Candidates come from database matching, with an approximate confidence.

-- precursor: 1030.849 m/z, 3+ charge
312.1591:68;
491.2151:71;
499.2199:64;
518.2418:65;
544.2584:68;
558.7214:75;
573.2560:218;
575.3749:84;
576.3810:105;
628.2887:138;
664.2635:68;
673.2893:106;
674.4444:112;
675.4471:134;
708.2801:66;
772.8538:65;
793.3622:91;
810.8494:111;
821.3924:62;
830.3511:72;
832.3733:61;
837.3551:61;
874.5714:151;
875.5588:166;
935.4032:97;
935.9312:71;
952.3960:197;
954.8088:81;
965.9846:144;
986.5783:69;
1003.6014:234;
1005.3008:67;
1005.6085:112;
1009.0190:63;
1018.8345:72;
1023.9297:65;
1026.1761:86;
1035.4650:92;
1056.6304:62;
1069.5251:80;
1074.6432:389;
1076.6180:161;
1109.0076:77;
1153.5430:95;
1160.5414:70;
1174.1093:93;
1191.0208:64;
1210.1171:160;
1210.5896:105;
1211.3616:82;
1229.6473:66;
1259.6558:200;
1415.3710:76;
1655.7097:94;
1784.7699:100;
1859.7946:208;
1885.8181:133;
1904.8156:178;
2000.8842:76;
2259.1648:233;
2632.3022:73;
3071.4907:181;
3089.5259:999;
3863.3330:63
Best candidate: LDTQDTASSLQSDSTTETIAESIVTTILK plus a sodium ion in place of a proton (+21.982 Da), site not determined [0.40]
Precursor neutral mass: 3089.525 Da
Interpreted peaks: 575.3749: y_5+, 674.4444: y_6+, 874.5714: y_8+, 1003.6014: y_9+, 1074.6432: y_10+, 965.9846: y_18++, 2259.1648: y_21+, 1259.6558: y_24++, 954.8088: y_27+++, 573.2560: b_5+, 832.3733: b_8+, 1160.5414: b_11+, 986.5783: y_9-NH3+, 1056.6304: y_10-H2O+, 312.1591: b_3-H2O+, 1655.7097: b_16-H2O+, 1784.7699: b_17-H2O+, 1885.8181: b_18-H2O+

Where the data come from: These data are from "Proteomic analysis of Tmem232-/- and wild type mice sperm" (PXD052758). The sample analysed here came from Mus musculus. Recorded for this sample: material: sperm from caudal epididymis; time: 8 weeks old; multiplexed genotypes: Tmem232 knockout and wild type. Proteolysis was carried out with trypsin. The instrument was timsTOF Pro. The software merged each recognised isotope cluster into one peak at charge 1.